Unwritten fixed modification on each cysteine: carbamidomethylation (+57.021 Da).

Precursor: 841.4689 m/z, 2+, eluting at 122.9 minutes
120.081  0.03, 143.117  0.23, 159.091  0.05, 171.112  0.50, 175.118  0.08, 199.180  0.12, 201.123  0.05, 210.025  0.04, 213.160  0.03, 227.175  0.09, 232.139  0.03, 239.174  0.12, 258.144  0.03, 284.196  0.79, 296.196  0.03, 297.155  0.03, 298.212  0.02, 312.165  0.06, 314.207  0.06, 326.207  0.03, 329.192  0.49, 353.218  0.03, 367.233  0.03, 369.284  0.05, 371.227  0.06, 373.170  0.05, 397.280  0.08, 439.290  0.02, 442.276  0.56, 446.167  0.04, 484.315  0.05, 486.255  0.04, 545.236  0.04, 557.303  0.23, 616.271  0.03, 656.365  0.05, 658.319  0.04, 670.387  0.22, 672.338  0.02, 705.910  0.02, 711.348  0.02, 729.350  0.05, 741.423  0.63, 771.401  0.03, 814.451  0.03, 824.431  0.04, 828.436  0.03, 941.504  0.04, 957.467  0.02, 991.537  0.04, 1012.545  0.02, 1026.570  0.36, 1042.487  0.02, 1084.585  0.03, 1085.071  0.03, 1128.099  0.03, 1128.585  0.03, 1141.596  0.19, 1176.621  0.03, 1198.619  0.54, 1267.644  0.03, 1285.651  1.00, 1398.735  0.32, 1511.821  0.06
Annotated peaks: [(175.12, "y1+"), (232.14, "y2+"), (329.19, "y3+"), (442.28, "y4+"), (557.30, "y5+"), (670.39, "y6+"), (741.42, "y7+"), (1026.57, "y9+"), (1141.60, "y10+"), (1198.62, "y11+"), (1285.65, "y12+"), (1398.74, "y13+"), (1511.82, "y14+"), (171.11, "b2+"), (284.20, "b3+"), (397.28, "b4+"), (484.32, "b5+"), (656.37, "b7+"), (941.50, "b9+"), (1012.55, "b10+"), (312.17, "y3-NH3+"), (1267.64, "y12-H2O+"), (824.43, "b8-H2O+"), (143.12, "a2+"), (369.28, "a4+"), (199.18, "internal LL-CO"), (201.12, "internal LS"), (213.16, "internal VL"), (227.18, "internal LL"), (258.14, "internal LSG"), (296.20, "internal LLS-H2O"), (314.21, "internal LLS"), (371.23, "internal LLSG"), (373.17, "internal LSGD"), (446.17, "internal SGDW"), (159.09, "immonium W")]
Peptide matches:
1. AVLLSGDWVALDLPGR: secure
Mods: none
Monoisotopic mass: 1680.9199 Da
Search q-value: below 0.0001
Protein match: Pyochelin synthetase PchE (pchE, G3XCV2)
Residues: 809-824
Order not fixed by the main ion series: A1-V2, W8-V9

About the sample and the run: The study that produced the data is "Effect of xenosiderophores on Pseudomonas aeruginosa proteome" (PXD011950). The sample material stems from Pseudomonas aeruginosa PAO1. Sample conditions: strain: PAO1; material: cell lysate; medium: iron-starvation medium. The protease here was trypsin. The mass spectrometer was Q Exactive.